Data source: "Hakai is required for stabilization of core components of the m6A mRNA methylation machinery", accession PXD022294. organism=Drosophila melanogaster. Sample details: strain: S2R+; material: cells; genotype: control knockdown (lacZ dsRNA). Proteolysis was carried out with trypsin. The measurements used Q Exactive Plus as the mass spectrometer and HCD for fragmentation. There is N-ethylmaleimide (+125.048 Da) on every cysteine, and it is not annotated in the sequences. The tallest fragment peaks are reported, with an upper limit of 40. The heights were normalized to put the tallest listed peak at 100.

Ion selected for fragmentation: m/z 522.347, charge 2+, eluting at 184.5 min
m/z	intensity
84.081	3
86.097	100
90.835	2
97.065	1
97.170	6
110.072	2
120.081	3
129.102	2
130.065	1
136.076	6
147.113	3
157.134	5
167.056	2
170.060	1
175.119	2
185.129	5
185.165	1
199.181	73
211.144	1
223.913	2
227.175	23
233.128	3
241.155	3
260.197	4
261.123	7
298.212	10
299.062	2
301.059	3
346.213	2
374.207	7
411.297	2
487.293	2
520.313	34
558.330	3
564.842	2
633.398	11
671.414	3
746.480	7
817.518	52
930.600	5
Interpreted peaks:
147.113	y1 +K
260.197	y2 +I
520.313	y4 +PY
633.398	y5 +L
746.480	y6 +I
817.518	y7 +A
930.600	y8 +I
227.175	b2 +II
298.212	b3 +A
411.297	b4 +I
129.102	y1-H2O
199.181	a2
157.134	int IA-CO
185.129	int IA
211.144	int LP
233.128	int PY-CO
261.123	int PY
374.207	int LPY
487.293	int ILPY
84.081	imm K-NH3
86.097	imm L/I
136.076	imm Y
Best match: IIAILPYIK
Confidence: 99%
Cleavages seen: 7 of 8
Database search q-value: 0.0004
Protein: DNA-directed RNA polymerase II subunit RPB2 (Polr2B, P08266)
Location: 257-265
Species: Drosophila melanogaster
Precursor neutral mass: 1042.679 Da
Residues whose order the peaks leave open: P6-Y7